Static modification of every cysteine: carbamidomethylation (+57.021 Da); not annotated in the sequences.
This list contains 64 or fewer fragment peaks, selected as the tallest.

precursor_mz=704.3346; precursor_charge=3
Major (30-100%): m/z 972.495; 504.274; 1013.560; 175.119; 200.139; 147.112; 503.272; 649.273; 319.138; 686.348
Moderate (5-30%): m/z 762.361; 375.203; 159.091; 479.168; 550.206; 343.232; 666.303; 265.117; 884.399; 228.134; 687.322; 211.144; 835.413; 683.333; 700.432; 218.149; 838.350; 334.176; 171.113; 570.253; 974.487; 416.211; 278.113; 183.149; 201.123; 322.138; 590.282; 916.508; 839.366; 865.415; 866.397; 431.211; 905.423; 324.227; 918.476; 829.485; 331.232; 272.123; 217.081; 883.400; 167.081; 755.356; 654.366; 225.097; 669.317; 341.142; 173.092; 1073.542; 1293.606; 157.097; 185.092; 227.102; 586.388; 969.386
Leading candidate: NLFMQM(ox)GMEPSENAAIIAK
Assignment confidence: low, 50%
Other candidates: NLFM(ox)QMGMEPSENAAIIAK (very low, 35%); NLFMQMGM(ox)EPSENAAIIAK (very low, 15%)
The peaks do not settle the modification site.
Source protein: Neurabin-1 (Ppp1r9a, H3BJD6)
Location: 68-86
Precursor neutral mass: 2109.982 Da
Identified fragments (first sequence):
y1	147.112
a2	200.139
y2-NH3	201.123
y2	218.149
b2	228.134
y3	331.232
b3	375.203
internal-PSENAA	570.253
y6	586.388
y7	700.432
y8	829.485
b7	838.350
y9	916.508
b8	969.386
y10	1013.560

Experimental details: Organism of origin: Mus musculus. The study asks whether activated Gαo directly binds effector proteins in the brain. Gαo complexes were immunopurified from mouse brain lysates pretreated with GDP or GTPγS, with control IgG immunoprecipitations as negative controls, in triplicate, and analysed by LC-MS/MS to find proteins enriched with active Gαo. Proteins were proteolysed with trypsin. Instrument | Q Exactive Plus.